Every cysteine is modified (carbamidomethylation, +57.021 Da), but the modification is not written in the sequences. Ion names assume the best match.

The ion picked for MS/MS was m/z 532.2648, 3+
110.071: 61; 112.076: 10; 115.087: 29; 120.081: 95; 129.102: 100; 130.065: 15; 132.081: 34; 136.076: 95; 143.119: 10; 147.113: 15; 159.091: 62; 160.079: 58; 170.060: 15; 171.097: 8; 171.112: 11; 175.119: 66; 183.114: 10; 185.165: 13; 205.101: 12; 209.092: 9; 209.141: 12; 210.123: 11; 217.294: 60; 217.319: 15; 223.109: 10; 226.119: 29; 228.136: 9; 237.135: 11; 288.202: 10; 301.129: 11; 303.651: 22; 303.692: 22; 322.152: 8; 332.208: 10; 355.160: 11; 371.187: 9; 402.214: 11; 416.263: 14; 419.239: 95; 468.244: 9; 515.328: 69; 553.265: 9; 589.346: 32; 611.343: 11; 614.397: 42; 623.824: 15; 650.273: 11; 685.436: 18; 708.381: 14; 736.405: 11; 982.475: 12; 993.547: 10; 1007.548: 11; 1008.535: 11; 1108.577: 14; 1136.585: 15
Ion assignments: 175.119 is y1+ | 419.239 is y3+ | 210.123 is y3++ | 589.346 is y5+ | 736.405 is y6+ | 993.547 is y8+ | 1108.577 is y9+ | 402.214 is y3-NH3+ | 322.152 is a2+ | 171.112 is internal-GL | 301.129 is internal-YH | 110.071 is imm H | 120.081 is imm F | 136.076 is imm Y | 159.091 is imm W
Candidate peptides:
#1 WYHDKEFGLPFR	0.99
PTMs: none
Formula: C78H103N19O18
Calculated monoisotopic mass: 1593.7728 Da
Error: -0.2 ppm
Measured neutral mass: 1593.773 Da
Order not fixed by the main ion series: W1-H3, K5-E6, G8-L9, P10-F11

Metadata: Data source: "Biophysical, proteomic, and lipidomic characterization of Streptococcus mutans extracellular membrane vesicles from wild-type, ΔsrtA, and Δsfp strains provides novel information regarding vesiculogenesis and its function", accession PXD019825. The sample material stems from Streptococcus mutans serotype C. Conditions of this sample: material: cytoplasmic membrane; medium: Terleckyj defined medium; genotype: wild type. The protein sample was treated with trypsin for digestion. Mass spectrometer: Q Exactive HF.